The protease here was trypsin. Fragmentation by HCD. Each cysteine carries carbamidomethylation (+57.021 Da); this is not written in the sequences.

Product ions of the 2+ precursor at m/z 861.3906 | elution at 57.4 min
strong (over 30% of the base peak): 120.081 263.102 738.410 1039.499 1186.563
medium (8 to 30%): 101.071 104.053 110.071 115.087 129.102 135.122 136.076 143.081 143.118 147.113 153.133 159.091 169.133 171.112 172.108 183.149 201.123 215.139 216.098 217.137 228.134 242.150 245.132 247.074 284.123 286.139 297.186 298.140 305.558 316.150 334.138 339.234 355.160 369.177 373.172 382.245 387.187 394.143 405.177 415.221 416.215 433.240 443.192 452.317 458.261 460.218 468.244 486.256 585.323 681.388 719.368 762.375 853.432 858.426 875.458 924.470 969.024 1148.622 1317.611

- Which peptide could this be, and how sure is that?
  AAFDMFDADGGGDISVK(+6.02)
Certainty: almost certain
Not ruled out: nothing close

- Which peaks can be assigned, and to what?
  immonium M = 104.05, a2 = 115.09, immonium F = 120.08, y1-H2O = 135.12, b2 = 143.08, y1 = 153.13, int GDI = 286.14, int DIS-H2O = 298.14, int DIS = 316.15, int AFD = 334.14, y3 = 339.23, int GDIS = 373.17, int FDM = 394.14, b4 = 405.18, int DISV = 415.22, y4 = 452.32, y7 = 681.39, y8 = 738.41, y9 = 853.43, y10 = 924.47, y11 = 1039.50, y12 = 1186.56, y13 = 1317.61

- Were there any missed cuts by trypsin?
  No site was missed.

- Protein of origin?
  Troponin C, skeletal muscle (Tnnc2, P20801), residues 22 to 38.

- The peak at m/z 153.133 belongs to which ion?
  m/z 153.133 represents y1, namely the last residue (K), charge 1+.

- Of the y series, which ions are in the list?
  y1, y3, y4, y7, y8, y9, y10, y11, y12 and y13.